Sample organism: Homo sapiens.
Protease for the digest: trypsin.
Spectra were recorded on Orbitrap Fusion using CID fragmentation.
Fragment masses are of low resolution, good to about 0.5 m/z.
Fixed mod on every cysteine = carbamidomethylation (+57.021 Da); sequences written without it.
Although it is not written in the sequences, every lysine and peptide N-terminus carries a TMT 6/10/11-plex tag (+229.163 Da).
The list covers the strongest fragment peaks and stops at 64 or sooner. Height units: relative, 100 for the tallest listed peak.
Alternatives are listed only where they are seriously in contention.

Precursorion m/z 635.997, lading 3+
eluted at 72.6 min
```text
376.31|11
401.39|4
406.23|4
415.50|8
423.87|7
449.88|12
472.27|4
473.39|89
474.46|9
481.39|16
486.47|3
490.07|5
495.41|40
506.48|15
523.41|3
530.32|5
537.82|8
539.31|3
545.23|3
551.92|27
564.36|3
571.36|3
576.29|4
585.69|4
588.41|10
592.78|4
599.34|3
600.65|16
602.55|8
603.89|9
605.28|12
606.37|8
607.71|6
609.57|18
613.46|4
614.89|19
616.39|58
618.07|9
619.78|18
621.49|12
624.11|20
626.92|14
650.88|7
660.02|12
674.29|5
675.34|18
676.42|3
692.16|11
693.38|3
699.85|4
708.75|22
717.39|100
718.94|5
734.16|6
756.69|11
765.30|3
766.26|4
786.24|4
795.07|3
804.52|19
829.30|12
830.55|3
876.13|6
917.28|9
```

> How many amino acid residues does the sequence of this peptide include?
Length: 12 residues.

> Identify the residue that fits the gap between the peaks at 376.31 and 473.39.
Between the peaks lies a gap of 97.08, matching proline (P), for which the residue mass is 97.05.

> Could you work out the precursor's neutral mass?
Computed: 1904.969 Da. Method: (m/z − 1.00728) × 3.

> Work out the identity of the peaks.
  376.31 y1
  415.50 b5++
  473.39 y2
  474.46 y2 13C
  495.41 b6++
  539.31 y7++
  551.92 b7++
  588.41 y3
  605.28 b3
  616.39 b8++
  660.02 b9++
  675.34 y4
  676.42 y4 13C
  717.39 b10++
  804.52 y5
  829.30 b5

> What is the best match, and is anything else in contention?
#1 DFLSHCLESDPK (confidence 0.99)

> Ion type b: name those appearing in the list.
b3, b5, b6, b7, b8, b9 and b10.

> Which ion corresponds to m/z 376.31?
mz=376.31; ion=y1; description=the last residue (K), charge 1+